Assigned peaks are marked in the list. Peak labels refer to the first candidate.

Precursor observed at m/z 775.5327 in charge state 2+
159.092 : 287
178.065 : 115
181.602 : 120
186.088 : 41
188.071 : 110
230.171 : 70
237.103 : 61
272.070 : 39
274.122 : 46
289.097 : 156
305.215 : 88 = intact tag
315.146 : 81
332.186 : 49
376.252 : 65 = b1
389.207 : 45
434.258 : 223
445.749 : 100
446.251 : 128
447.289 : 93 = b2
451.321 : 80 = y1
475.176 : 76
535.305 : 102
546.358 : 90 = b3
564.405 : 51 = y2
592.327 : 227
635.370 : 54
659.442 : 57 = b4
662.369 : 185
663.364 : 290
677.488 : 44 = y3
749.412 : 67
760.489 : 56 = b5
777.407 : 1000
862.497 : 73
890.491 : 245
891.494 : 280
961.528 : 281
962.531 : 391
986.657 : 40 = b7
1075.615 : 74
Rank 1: [TMTpro]-AAVLTLLIK[TMTpro] (0.90)
Mods: a TMTpro tag on the N-terminus and a TMTpro tag on K9
Formula: C61[13C]14H134N12[15N]4O17
Precursor error: +2.9 ppm
Intensity explained: 12%
Backbone bonds with an ion: 8 of 8
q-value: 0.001
From protein: Lon protease homolog, mitochondrial (Lonp1, Q8CGK3)
Location: 682-690
Taxon: Mus musculus
Precursor neutral mass: 1549.051 Da
Cleavage: one end was not made by the enzyme

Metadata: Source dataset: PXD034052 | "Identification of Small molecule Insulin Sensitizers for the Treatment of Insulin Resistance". This one is from Mus musculus. Recorded for this sample: multiplex: pooled TMTpro-16plex channels of mixed experimental conditions. Proteins were cut into peptides with trypsin. Fragmentation by HCD; spectra measured on Orbitrap Eclipse.